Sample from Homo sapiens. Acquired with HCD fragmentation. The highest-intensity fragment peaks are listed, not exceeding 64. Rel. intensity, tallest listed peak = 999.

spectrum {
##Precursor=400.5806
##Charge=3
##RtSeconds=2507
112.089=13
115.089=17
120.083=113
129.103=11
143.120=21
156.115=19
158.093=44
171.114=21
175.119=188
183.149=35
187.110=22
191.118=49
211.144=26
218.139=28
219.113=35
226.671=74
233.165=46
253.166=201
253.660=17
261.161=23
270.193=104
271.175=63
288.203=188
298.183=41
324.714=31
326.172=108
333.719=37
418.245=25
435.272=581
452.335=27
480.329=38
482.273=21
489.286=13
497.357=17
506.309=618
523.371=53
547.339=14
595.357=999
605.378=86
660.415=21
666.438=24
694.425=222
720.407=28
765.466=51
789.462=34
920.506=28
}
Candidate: LRPLDVAFLR
Certainty: confident, 99%
Also possible: -
Modified residues: none
Calculated monoisotopic mass: 1198.7186 Da
Intensity explained: 91%
Bond coverage: 7 of 9
From protein: Septin-1 (SEPTIN1, Q8WYJ6)
Species: Homo sapiens
Fragment assignments: 175.119 = y1; 288.203 = y2; 435.272 = y3; 218.139 = y3^2+; 506.309 = y4; 253.660 = y4^2+; 605.378 = y5; 720.407 = y6; 270.193 = b2; 480.329 = b4; 595.357 = b5; 298.183 = b5^2+; 694.425 = b6; 765.466 = b7; 158.093 = y1-NH3; 271.175 = y2-NH3; 418.245 = y3-NH3; 489.286 = y4-NH3; 253.166 = b2-NH3; 452.335 = a4; 143.120 = internal VA-CO; 171.114 = internal VA; 183.149 = internal PL-CO; 191.118 = internal AF-CO; 211.144 = internal PL; 219.113 = internal AF; 233.165 = internal FL-CO; 261.161 = internal FL; 326.172 = internal PLD; 482.273 = internal RPLD; 120.083 = immonium F